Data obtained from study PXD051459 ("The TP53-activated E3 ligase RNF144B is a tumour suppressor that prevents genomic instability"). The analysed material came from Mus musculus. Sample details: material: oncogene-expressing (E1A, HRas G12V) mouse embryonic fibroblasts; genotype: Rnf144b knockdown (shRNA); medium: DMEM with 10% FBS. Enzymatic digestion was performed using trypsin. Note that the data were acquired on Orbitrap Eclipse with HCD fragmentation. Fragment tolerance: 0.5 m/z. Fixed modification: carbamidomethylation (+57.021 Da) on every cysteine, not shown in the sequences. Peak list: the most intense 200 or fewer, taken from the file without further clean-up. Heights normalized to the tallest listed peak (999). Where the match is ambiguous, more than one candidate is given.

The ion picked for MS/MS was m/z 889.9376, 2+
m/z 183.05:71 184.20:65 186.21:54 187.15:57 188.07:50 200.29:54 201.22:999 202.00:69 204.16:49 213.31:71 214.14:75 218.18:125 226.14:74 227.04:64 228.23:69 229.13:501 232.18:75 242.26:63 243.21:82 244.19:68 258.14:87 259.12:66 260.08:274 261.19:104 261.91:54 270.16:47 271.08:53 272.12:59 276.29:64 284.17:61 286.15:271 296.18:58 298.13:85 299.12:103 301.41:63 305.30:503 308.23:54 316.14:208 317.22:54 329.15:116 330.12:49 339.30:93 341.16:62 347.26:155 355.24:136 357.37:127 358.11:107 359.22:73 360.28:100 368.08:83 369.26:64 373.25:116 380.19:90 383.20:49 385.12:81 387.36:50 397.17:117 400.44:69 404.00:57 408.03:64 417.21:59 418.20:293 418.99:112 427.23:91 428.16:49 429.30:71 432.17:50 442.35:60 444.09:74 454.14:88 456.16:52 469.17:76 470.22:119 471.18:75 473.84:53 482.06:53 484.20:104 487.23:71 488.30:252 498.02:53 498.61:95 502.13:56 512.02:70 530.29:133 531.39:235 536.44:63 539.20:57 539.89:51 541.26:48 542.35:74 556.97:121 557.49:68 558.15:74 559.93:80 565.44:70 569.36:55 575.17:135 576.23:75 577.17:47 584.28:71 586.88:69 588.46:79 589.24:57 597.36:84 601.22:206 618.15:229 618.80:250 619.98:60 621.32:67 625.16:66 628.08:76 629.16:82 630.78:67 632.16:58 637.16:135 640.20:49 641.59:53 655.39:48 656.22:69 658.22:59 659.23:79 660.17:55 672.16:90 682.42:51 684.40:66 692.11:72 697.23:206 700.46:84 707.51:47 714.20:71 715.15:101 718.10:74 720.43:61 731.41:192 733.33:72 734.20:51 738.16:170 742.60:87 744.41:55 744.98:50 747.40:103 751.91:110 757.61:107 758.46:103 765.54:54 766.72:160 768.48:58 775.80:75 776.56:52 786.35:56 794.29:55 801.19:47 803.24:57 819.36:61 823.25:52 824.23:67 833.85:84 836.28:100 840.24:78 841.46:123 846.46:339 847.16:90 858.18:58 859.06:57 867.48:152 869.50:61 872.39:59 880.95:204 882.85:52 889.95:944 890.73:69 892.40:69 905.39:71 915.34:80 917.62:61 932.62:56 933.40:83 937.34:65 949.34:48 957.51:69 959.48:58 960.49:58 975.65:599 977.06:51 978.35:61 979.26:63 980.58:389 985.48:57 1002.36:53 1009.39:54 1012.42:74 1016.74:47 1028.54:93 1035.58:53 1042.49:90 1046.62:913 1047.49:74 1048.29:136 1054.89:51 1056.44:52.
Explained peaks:
201.22: a2
218.18: y2
229.13: b2
298.13: b3-H2O
305.30: y3
316.14: b3
355.24: b4-H2O
373.25: b4
418.20: y4
470.22: b5-H2O
488.30: b5
531.39: y5
575.17: b6
731.41: y7
733.33: b8
846.46: y8
880.95: precursor-H2O^2
933.40: b10
975.65: y9
1046.62: y10
1047.49: y10 isotope
1048.29: b11
Best candidate: DLSGDSGTAEDLSLLSAK (confidence 99%)
PTMs: none
Elemental formula: C73H123N19O32
Intensity explained: 30%
Cleavages seen: 13 of 17
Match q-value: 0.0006
Protein's organism: Mus musculus
Observed mass: 1777.861 Da
Stretches of unproven order: D1-L2, G7-T8, L12-S13, A17-K18